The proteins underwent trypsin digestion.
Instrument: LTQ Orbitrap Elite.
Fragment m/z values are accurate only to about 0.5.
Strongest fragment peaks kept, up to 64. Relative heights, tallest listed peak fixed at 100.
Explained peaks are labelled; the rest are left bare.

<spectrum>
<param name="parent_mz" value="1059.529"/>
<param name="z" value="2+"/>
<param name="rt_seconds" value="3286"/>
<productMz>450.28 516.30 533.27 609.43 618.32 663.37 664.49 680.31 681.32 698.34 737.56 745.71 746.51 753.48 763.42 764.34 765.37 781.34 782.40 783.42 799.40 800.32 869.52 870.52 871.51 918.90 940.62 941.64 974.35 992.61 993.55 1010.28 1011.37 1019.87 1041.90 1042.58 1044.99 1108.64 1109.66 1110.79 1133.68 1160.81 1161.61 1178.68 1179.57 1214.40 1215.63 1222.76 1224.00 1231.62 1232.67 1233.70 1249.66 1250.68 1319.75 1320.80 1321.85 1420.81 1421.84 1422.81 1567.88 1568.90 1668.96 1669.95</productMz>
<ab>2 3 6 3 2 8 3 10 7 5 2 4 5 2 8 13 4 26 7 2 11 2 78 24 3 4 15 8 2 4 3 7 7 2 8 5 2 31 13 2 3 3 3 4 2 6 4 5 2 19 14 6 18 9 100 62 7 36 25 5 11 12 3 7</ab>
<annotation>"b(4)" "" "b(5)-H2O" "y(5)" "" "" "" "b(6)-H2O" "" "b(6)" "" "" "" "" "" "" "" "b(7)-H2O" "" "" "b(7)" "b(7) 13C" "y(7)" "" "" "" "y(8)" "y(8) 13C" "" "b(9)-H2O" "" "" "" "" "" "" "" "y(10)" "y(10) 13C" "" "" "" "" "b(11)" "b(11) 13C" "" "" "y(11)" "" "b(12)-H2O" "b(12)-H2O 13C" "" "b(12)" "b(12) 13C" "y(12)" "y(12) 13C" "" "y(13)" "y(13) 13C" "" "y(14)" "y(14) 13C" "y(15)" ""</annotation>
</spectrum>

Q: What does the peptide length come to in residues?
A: Number of residues: 19.

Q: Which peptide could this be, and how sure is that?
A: YTNATFTPNPAAPYTFTLK (very high)

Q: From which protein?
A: Guide RNA binding protein (Tb11.01.4860, Q382K8), residues 151 to 169.

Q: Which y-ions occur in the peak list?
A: y5, y7, y8, y10, y11, y12, y13, y14 and y15.

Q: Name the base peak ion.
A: The identity of the m/z 1319.75 peak is y(12): the last 12 residues (PNPAAPYTFTLK), charge 1+.

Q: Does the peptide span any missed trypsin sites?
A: Zero.